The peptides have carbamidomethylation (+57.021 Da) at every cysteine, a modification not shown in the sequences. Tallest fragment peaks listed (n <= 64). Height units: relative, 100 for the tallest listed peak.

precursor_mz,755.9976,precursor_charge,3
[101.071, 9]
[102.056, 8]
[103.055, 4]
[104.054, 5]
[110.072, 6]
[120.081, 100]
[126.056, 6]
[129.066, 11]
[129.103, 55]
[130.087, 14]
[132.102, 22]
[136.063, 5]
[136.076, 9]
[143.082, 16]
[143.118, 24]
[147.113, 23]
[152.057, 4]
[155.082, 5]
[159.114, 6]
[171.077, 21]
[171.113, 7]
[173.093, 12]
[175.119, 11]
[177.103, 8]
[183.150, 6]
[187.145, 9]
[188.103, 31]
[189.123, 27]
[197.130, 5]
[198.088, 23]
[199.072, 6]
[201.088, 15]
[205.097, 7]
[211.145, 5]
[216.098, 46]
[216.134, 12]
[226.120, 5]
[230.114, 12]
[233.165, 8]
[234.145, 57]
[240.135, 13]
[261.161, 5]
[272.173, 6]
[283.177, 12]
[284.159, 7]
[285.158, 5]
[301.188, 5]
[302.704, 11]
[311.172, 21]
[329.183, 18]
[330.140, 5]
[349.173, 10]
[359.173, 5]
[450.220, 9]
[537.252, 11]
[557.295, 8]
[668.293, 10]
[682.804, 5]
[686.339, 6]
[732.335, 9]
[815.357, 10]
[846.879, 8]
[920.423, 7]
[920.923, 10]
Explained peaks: immonium Q = 101.071, immonium M = 104.054, immonium F = 120.081, y1-18 = 129.103, y1-17 = 130.087, int(VA-28) = 143.118, y1 = 147.113, int(VA) = 171.113, a2 = 188.103, b2-18 = 198.088, b2-17 = 199.072, b2 = 216.098, y2-18 = 216.134, int(TQ) = 230.114, int(LF-28) = 233.165, y2 = 234.145, int(LF) = 261.161, int(VAN) = 285.158, a3 = 301.188, b3-18 = 311.172, b3 = 329.183, y3 = 349.173, y4 = 450.220, y5 = 537.252, y6 = 668.293, y13-98^2 = 682.804, y14-98^2 = 732.335, y16-98^2 = 846.879, y17-98^2 = 920.423, y17-98^2 isotope = 920.923
Suggested sequence: NTLFTQVANRNS[Phospho]GDMSTDSK [fairly confident]
Monoisotopic mass: 2264.9733 Da | Bond coverage: 8 of 19 | Protein: Protein phosphatase 2C isoform beta (NCU00434, Q7RXS5) | Residues: 99-118 | Observed mass: 2264.971 Da

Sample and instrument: The sample was sourced from Neurospora crassa. Recorded for this sample: strain: FGSC 2489; genotype: wild type; medium: Vogel's salts, pre-grown on 2% sucrose; treatment: glucomannodextrins; dose: 2 mM; time: 2 minute; extract: IMAC phosphopeptide enrichment. The proteins had been digested by trypsin. Mass spectrometer used: Q Exactive.